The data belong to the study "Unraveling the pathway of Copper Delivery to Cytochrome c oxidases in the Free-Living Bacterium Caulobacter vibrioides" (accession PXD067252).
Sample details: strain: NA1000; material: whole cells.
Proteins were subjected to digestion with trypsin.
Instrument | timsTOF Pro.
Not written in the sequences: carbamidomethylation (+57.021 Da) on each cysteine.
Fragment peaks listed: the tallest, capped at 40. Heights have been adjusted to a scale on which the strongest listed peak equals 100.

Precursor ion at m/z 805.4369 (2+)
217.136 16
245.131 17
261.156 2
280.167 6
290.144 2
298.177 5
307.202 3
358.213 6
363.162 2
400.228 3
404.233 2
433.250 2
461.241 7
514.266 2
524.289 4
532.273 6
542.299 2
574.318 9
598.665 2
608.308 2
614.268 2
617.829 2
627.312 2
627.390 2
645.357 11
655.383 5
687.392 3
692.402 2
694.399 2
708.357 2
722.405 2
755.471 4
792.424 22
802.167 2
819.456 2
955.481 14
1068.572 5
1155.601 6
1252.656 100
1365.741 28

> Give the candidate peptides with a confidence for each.
MLLPSLYFLELDR
Posterior probability: 0.99

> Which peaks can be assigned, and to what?
y10 (1252.656); y11 (1365.741); y6 (792.424); b2 (245.131); a2 (217.136); y7 (955.481); y5 (645.357); PSLY internal (461.241); LPS-H2O internal (280.167); b3 (358.213); y9 (1155.601); y4 (532.273); y8 (1068.572); b6 (655.383); LPS internal (298.177); b5-H2O (524.289); y4-H2O (514.266); b5 (542.299); PSLYF internal (608.308); y2 (290.144); a6 (627.390); y10-H2O^2 (617.829)